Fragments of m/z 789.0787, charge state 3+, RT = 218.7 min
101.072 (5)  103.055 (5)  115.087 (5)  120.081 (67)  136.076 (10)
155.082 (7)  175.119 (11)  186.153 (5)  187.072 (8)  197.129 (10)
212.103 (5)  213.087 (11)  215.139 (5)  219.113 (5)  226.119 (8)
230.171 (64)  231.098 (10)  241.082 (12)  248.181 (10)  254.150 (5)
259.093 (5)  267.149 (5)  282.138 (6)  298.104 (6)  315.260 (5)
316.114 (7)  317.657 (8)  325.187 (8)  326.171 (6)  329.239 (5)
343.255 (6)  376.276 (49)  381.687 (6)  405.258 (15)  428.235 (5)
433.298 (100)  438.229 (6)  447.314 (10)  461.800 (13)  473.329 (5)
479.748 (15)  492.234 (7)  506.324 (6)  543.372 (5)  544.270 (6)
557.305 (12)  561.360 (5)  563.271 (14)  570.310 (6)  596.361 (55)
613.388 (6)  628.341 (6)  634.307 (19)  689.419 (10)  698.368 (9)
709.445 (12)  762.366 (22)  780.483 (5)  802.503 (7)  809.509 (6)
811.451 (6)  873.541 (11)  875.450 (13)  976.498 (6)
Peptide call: (+229.16)-M(+15.99)DAAQLTEEGFFAIYGK(+229.16) [almost certain]
Formula: C102[13C]8H167N21[15N]2O32S | Calculated monoisotopic mass: 2364.2077 Da | Error: +2.8 ppm | Matched intensity: 68% | Bond coverage: 11 of 16 | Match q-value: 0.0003 | Precursor neutral mass: 2364.214 Da | Residues the ladder does not order: M1-D2, E8-F12
Matched peaks:
101.072 (5) [Q immonium]  103.055 (5) [n/a]  115.087 (5) [n/a]  120.081 (67) [F immonium]  136.076 (10) [Y immonium]
155.082 (7) [n/a]  175.119 (11) [n/a]  186.153 (5) [n/a]  187.072 (8) [internal DA]  197.129 (10) [internal LT-H2O]
212.103 (5) [n/a]  213.087 (11) [internal TE-H2O]  215.139 (5) [internal LT]  219.113 (5) [internal FA]  226.119 (8) [n/a]
230.171 (64) [intact tag]  231.098 (10) [internal TE]  241.082 (12) [internal EE-H2O]  248.181 (10) [n/a]  254.150 (5) [n/a]
259.093 (5) [internal EE]  267.149 (5) [n/a]  282.138 (6) [n/a]  298.104 (6) [internal EEG-H2O]  315.260 (5) [n/a]
316.114 (7) [internal EEG]  317.657 (8) [n/a]  325.187 (8) [n/a]  326.171 (6) [n/a]  329.239 (5) [n/a]
343.255 (6) [n/a]  376.276 (49) [y1+]  381.687 (6) [n/a]  405.258 (15) [n/a]  428.235 (5) [b2-CH4SO+]
433.298 (100) [y2+]  438.229 (6) [n/a]  447.314 (10) [n/a]  461.800 (13) [n/a]  473.329 (5) [n/a]
479.748 (15) [n/a]  492.234 (7) [b2+]  506.324 (6) [n/a]  543.372 (5) [n/a]  544.270 (6) [n/a]
557.305 (12) [n/a]  561.360 (5) [n/a]  563.271 (14) [b3+]  570.310 (6) [b4-CH4SO+]  596.361 (55) [y3+]
613.388 (6) [n/a]  628.341 (6) [n/a]  634.307 (19) [b4+]  689.419 (10) [n/a]  698.368 (9) [b5-CH4SO+]
709.445 (12) [y4+]  762.366 (22) [b5+]  780.483 (5) [y5+]  802.503 (7) [n/a]  809.509 (6) [n/a]
811.451 (6) [b6-CH4SO+]  873.541 (11) [n/a]  875.450 (13) [b6+]  976.498 (6) [b7+]

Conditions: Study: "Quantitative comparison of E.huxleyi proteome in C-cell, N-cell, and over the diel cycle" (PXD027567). organism=Emiliania huxleyi. The peptides come from proteins digested with trypsin. The spectra come from Q Exactive HF, and fragmentation was by HCD.